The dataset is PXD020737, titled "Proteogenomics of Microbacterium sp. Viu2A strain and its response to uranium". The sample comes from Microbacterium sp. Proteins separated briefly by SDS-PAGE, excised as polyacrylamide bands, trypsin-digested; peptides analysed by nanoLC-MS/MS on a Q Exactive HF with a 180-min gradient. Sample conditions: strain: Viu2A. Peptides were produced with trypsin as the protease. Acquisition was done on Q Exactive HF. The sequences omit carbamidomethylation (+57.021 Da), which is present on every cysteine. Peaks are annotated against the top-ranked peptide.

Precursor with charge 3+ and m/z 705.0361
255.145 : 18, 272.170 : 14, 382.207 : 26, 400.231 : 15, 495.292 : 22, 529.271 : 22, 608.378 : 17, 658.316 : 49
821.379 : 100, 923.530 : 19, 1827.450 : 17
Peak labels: 272.170 -> y2 | 400.231 -> y4 | 529.271 -> y5 | 658.316 -> y6 | 821.379 -> y7 | 382.207 -> b4 | 495.292 -> b5 | 608.378 -> b6 | 255.145 -> y2-NH3
Likeliest peptide: NPVAIILSGGPSSVYEEGAPR
Match confidence: 90%
Runners-up: none
Mods: none | Molecular formula: C93H149N25O31 | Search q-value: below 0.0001 | Source protein: Glutamine-hydrolyzing GMP synthase (guaA, A0ACD4B9A3) | Residues: 52-72 | Observed mass: 2112.086 Da | Order taken from the database: N1-A4, L7-V14, G18-A19, P20-R21